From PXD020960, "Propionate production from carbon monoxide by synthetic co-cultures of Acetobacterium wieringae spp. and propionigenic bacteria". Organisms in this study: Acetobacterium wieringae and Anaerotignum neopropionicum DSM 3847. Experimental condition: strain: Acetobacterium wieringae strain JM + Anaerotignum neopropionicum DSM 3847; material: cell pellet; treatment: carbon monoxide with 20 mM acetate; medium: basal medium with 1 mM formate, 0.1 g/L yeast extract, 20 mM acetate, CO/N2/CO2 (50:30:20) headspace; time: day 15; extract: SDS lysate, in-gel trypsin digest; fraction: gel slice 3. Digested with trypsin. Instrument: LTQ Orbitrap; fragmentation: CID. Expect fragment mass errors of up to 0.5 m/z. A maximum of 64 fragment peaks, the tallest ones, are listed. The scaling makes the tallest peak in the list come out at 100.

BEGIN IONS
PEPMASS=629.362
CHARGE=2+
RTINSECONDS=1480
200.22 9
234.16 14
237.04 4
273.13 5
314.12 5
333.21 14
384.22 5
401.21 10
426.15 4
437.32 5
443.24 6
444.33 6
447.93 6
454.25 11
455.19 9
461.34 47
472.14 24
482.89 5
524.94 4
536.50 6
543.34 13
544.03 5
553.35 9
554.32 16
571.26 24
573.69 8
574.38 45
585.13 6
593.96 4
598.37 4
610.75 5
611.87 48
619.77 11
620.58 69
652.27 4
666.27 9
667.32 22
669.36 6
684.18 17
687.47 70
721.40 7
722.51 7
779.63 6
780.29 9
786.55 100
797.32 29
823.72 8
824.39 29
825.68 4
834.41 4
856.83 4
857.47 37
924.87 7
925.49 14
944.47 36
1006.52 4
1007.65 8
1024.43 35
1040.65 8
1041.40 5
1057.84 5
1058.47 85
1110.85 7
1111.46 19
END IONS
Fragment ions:
  200.22 b2
  234.16 y2
  314.12 b3
  333.21 y3
  384.22 b4-NH3
  401.21 b4
  443.24 y4-H2O
  454.25 b5-H2O
  461.34 y4
  472.14 b5
  543.34 a6
  553.35 b6-H2O
  554.32 b6-NH3
  571.26 b6
  574.38 y5
  593.96 y11²⁺
  620.58 parent-H2O²⁺
  666.27 b7-H2O
  667.32 b7-NH3
  669.36 y6-H2O
  684.18 b7
  687.47 y6
  780.29 b8-NH3
  786.55 y7
  797.32 b8
  857.47 y8
  925.49 b9
  944.47 y9
  1006.52 b10-H2O
  1007.65 b10-NH3
  1024.43 b10
  1040.65 y10-H2O
  1058.47 y10
  1111.46 b11
Shortlist: {"AQNSAVILQVSK": "secure, 99%"}
Calculated monoisotopic mass: 1256.7089 Da
Protein: Fructose-bisphosphate aldolase (fba, A0A136WE92)
Measured neutral mass: 1256.709 Da
Residues whose order the peaks leave open: none